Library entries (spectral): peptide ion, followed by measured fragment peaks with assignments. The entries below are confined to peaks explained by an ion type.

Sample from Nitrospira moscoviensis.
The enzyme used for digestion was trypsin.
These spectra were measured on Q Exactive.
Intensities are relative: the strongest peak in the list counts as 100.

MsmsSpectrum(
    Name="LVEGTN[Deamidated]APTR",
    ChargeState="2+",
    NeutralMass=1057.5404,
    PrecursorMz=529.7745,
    peaks={74.060: (3, "imm. T"), 84.044: (6, "imm. E-H2O"), 86.096: (92, "imm. L/I"), 102.055: (7, "imm. E"), 112.087: (4, "imm. R-NH3"), 159.075: (2, "internal GT"), 169.060: (2, "internal EG-H2O"), 175.118: (15, "y1"), 185.164: (100, "a2"), 187.069: (3, "internal EG"), 199.106: (3, "internal PT"), 201.122: (4, "internal VE-CO"), 213.158: (36, "b2"), 229.118: (2, "internal VE"), 356.191: (7, "y3-NH3"), 373.217: (21, "y3"), 444.253: (57, "y4"), 559.278: (8, "y5"), 717.347: (18, "y7"), 828.372: (8, "y8-H2O"), 846.390: (33, "y8")}
)
Confidence: almost certain